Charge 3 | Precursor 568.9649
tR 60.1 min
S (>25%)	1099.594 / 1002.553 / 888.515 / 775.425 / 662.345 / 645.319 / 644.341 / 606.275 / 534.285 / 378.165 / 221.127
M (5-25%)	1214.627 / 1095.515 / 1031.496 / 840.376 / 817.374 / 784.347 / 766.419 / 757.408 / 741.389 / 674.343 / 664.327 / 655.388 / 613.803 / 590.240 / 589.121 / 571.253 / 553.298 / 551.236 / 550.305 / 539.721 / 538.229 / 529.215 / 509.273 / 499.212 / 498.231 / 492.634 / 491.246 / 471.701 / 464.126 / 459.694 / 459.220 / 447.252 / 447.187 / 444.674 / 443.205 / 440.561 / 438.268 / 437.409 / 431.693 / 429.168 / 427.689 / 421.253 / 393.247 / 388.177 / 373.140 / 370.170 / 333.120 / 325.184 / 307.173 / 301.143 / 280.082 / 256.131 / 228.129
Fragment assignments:
y4 447.25
y5 534.29
y6 662.35
y7 775.43
y8 888.52
y9 1002.55
y10 1099.59
y10 2+ 550.31
y11 1214.63
b3 378.17
b4 491.25
b5 606.28
b7 817.37
y6-H2O 644.34
y6-NH3 645.32
y7-H2O 757.41
a2 221.13
int. PNL 325.18
int. PNLL 438.27
Ranked matches:
#1 TFEIDPNLLQSDGKK | very strong, 99%
PTMs: none; Calculated mass: 1703.8730 Da; Mass error: -0.1 ppm; Matched intensity: 58%; Bond coverage: 9 of 14; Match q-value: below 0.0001; Observed mass: 1703.873 Da

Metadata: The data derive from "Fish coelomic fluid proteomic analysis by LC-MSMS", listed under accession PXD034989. Enzyme: trypsin. The measurements were made on timsTOF Pro.